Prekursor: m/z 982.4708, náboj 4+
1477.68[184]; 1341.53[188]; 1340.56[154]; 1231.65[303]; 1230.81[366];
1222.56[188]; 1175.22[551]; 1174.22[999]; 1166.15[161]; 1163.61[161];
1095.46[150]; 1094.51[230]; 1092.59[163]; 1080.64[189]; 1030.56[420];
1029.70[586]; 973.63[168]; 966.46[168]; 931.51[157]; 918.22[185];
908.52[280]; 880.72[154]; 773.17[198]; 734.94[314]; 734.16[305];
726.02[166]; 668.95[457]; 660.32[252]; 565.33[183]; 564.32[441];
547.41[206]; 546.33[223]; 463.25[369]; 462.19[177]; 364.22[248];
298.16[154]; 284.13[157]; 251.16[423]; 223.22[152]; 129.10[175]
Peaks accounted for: {"129.10": "y1-H2O", "223.22": "a2 or b4-H2O^2", "251.16": "b2", "364.22": "b3", "462.19": "y3", "463.25": "b4", "546.33": "b5-H2O", "564.32": "b5", "565.33": "b5 iso1", "668.95": "b13^2", "734.16": "b14^2", "908.52": "b9", "1029.70": "y17^2", "1094.51": "b11", "1095.46": "b11 iso1", "1174.22": "y20^2", "1222.56": "b12", "1230.81": "y21^2", "1340.56": "y10", "1477.68": "y11"}
Putative IDs:
1. HLIVTPSGCGEQNMIGMTPTVIAVHYLDETEQWEK, 90%
Modifications: none
Molecular formula: C172H268N44O55S3
Monoisotopic mass: 3925.8689 Da
Matched intensity: 59%
Protein's organism: Homo sapiens
Observed mass: 3925.854 Da

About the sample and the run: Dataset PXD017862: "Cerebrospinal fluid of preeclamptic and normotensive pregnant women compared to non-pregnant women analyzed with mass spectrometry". Derived from Homo sapiens. Conditions of this sample: material: cerebrospinal fluid; clinical group: non-pregnant. The digesting enzyme was trypsin. Peptides were fragmented with HCD and the spectra were recorded on Orbitrap Fusion Lumos. Expect fragment mass errors of up to 0.5 m/z.